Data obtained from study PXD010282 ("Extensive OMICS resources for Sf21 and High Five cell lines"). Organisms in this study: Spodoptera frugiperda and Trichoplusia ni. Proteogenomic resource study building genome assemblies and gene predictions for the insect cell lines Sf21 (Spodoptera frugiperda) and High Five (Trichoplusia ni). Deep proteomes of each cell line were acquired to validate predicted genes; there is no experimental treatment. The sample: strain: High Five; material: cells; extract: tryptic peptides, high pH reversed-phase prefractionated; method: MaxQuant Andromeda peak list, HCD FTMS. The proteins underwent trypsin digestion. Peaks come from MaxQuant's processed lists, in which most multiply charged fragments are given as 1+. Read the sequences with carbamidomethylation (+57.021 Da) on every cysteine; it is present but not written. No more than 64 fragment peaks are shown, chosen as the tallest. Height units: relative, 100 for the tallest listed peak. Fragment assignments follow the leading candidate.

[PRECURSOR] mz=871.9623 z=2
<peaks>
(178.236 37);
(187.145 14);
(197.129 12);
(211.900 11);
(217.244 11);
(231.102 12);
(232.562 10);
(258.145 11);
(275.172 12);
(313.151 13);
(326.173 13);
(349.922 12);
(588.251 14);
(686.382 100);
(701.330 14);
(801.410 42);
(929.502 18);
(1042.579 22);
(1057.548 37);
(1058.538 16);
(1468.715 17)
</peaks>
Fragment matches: y2 +QK (275.172), y6 (686.382), y7 +D (801.410), y8 +K (929.502), y9 +L (1042.579), b5 (588.251), b6 +I (701.330), b9 +LKD (1057.548), y2-17 (258.145), b2-18 (197.129), b3-18 (326.173), a2 (187.145), internal PTN (313.151)
Putative peptide: LTEEDILKDPTNVQK
Reliability: 0.90
Formula: C75H127N19O28; Intensity explained: 72%; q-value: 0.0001; Species: Trichoplusia ni; Precursor neutral mass: 1741.910 Da; Residues whose order the peaks leave open: L1-D5, P10-V13, Q14-K15